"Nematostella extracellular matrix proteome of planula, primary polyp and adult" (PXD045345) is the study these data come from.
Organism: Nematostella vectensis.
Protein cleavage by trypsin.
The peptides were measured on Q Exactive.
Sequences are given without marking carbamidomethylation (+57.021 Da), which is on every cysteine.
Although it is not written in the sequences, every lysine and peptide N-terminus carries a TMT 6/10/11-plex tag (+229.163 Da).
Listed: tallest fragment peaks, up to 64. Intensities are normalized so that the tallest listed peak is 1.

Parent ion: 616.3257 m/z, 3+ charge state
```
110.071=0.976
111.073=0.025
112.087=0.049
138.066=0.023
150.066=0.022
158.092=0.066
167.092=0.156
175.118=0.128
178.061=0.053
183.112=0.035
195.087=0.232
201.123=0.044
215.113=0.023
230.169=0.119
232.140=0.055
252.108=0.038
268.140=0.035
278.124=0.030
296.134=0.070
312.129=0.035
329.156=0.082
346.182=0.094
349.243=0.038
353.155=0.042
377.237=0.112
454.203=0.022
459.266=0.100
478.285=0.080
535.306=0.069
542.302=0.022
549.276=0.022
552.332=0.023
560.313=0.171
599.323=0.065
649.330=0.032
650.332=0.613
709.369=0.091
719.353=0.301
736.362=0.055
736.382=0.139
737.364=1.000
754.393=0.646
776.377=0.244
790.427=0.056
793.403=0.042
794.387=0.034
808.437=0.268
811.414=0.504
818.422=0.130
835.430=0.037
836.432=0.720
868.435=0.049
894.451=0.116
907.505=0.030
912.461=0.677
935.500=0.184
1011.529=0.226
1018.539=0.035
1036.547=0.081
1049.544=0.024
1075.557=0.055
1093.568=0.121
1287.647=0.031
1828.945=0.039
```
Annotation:
* 737.364 = b5
* 110.071 = immonium H
* 836.432 = b6
* 912.461 = y9
* 754.393 = y7
* 650.332 = b4
* 811.414 = y8
* 719.353 = b5-H2O
* 808.437 = a6
* 195.087 = internal GH
* 1011.529 = y10
* 935.500 = b7
* 560.313 = y5
* 167.092 = internal GH-CO
* 736.382 = y7-H2O
* 818.422 = b6-H2O
* 175.118 = y1
* 1093.568 = b9
* 230.169 = tag ion
* 894.451 = y9-H2O
* 377.237 = b1
* 459.266 = y4
* 346.182 = y3
* 709.369 = a5
* 329.156 = y3-NH3
* 1036.547 = b8
* 478.285 = b2
* 296.134 = internal TGH
* 535.306 = b3
* 158.092 = y1-NH3
* 599.323 = y12(2+)
* 232.140 = y2
* 1075.557 = b9-H2O
* 112.087 = immonium R-NH3
* 201.123 = internal VT
* 353.155 = internal TGHG
* 793.403 = y8-H2O
* 349.243 = a1
* 252.108 = internal GHG
* 183.112 = internal VT-H2O
* 1018.539 = b8-H2O
* 794.387 = y8-NH3
* 1287.647 = b11
* 278.124 = internal TGH-H2O
* 907.505 = a7
* 111.073 = immonium H isotope
* 215.113 = y2-NH3
* 542.302 = y5-H2O
Sequences that fit:
- FTGDSVVTGHGTINGR	almost certain
Modified residues: only the fixed ones
Chemical formula: C76[13C]4H128N23[15N]O26
Theoretical neutral mass: 1845.9536 Da
Precursor mass error: +0.9 ppm
Explained intensity: 92%
Bond coverage: 14 of 15
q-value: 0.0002
Protein match: Propionyl-CoA carboxylase beta chain, mitochondrial (NEMVEDRAFT_v1g188859, A7SED5)
Taxon: Nematostella vectensis
Measured neutral mass: 1845.955 Da